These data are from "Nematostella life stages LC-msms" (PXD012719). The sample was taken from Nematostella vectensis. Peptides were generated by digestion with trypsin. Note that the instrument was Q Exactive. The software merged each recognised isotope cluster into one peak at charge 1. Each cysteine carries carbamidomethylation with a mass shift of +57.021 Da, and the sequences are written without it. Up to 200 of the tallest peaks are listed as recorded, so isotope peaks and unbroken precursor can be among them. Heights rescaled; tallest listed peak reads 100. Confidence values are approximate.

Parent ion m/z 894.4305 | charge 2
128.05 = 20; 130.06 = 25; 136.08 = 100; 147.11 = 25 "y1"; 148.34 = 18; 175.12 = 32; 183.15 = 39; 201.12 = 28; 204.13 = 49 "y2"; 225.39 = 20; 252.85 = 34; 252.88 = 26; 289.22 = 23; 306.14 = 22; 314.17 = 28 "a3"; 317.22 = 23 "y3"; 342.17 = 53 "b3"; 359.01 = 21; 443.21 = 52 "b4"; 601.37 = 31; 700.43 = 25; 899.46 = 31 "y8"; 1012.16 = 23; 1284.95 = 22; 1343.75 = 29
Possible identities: {"[Acetyl]-ADITTDMVNSFFSLGK": "probable"}
PTMs: acetylation on the N-terminus; Calculated mass: 1786.8448 Da; Protein match: RNA helicase (NEMVEDRAFT_v1g241253, A7RWZ4); Protein positions: 2-17